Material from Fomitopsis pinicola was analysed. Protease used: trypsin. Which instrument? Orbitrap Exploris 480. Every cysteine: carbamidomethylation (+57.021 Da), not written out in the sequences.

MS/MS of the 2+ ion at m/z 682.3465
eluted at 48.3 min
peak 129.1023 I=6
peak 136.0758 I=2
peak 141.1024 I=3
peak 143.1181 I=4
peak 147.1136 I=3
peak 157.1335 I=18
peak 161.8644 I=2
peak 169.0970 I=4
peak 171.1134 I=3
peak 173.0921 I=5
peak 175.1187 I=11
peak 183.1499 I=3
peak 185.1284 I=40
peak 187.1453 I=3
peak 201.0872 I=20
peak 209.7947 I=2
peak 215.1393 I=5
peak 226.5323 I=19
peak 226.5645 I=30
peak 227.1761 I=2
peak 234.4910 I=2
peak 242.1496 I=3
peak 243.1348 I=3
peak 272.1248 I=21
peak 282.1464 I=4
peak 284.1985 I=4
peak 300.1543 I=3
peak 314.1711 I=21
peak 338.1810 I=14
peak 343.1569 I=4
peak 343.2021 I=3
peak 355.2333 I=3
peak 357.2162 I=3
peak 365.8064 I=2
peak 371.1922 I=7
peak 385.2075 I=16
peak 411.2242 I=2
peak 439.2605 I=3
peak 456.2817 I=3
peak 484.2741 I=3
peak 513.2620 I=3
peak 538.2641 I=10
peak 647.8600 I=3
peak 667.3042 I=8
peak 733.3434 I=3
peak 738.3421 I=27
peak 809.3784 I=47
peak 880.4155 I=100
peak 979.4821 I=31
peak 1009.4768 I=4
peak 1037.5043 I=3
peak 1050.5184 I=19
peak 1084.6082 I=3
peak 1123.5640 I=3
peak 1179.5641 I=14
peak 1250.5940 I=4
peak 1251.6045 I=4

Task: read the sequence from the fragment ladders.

In neutral form, the 2+ precursor at m/z 682.3465 has a mass of 1362.678 Da.

y-ion series, C-terminus onward, starting at 19.018 (water plus a proton):
y1 175.1187: +156.1009 = R
y2 338.1810: +163.0623 = Y
y4 538.2641: +200.0831 = perhaps A + E (order unknown)
y5 667.3042: +129.0401 = E
y6 738.3421: +71.0379 = A
y7 809.3784: +71.0363 = A
y8 880.4155: +71.0371 = A
y9 979.4821: +99.0666 = V
y10 1050.5184: +71.0363 = A
y11 1179.5641: +129.0457 = E
y12 1250.5940: +71.0299 = A
How far from the last y ion to MH+? 113.09 = L/I

The b series goes from the N-terminus, and its starting value is a proton (1.007):
b2 185.1284: +184.1211 = perhaps A + L/I (order unknown)
b3 314.1711: +129.0427 = E
b4 385.2075: +71.0364 = A
b5 484.2741: +99.0666 = V

What the steps support is LAEAVAAAE[200.0831 Da]YR; they leave the rest open. L is written for L/I.

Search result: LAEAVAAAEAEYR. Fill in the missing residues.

- AE: calculated 200.080, observed 200.0831
Calculated mass 1362.678 Da; observed 1362.678 Da.

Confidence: secure
Interpreted peaks: 880.42 [y8], 809.38 [y7], 185.13 [b2], 979.48 [y9], 738.34 [y6], 314.17 [b3], 272.12 [int AEA], 201.09 [int AE], 1050.52 [y10], 157.13 [a2], 385.21 [b4], 1179.56 [y11], 338.18 [y2], 175.12 [y1], 538.26 [y4], 667.30 [y5], 371.19 [int AEAV], 173.09 [int AE-28], 1251.60 [y12+i], 143.12 [int AV-28], 282.15 [int EAV-18], 1250.59 [y12], 171.11 [int AV], 300.15 [int EAV], 242.15 [int AVA], 484.27 [b5], 456.28 [a5], 136.08 [Y immonium]